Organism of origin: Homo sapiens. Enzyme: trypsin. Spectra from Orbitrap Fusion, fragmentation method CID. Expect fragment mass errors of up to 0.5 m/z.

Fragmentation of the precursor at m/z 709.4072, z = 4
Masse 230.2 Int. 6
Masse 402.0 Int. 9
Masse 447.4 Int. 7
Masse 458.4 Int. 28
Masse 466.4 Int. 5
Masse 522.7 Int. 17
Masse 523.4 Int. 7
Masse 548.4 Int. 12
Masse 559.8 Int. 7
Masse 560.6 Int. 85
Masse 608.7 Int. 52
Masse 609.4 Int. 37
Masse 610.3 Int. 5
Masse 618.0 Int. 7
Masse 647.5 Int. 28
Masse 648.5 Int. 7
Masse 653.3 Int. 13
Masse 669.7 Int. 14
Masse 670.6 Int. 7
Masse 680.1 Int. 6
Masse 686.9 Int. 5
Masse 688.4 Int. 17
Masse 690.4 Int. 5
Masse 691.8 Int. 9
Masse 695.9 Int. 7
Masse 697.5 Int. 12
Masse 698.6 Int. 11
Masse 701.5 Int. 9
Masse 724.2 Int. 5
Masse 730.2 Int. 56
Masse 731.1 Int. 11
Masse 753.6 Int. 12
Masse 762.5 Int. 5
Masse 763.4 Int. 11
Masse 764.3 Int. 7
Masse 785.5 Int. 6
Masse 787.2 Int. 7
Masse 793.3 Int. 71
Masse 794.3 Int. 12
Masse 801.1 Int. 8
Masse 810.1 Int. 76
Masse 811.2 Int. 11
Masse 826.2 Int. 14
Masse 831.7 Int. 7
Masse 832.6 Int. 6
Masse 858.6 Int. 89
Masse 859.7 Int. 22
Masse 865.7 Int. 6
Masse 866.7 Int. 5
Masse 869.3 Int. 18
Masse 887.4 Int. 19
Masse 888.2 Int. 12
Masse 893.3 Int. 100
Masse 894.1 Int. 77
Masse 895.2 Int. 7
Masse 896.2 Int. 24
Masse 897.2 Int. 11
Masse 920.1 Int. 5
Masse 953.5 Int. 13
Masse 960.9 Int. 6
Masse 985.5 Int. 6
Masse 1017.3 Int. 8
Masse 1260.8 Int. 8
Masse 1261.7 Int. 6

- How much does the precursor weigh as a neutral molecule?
  Applying (m/z − 1.00728) × 4 yields 2833.600 Da.

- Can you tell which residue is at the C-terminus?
  K (lysine).

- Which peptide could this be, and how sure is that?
  [TMT6plex]-LDSTRLEGDLSLADK[TMT6plex]DVTAK[TMT6plex]
Match probability: 99%

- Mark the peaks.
    447.4 y2
  548.4 y3
  647.5 y4
  762.5 y5
  560.6 y6++
  618.0 y7++
  753.6 y10++
  810.1 y11++
  896.2 y13++
  960.9 y14++
  1017.3 y15++
  793.3 y18+++
  831.7 y19+++
  458.4 b2
  402.0 b5++
  522.7 b7++
  608.7 b9++
  858.6 b14++
  730.2 b16+++
  763.4 b17+++
  785.5 b5-NH3
  648.5 y4 iso1

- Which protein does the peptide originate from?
  Protein AHNAK2 (AHNAK2, Q8IVF2), residues 4440 to 4459.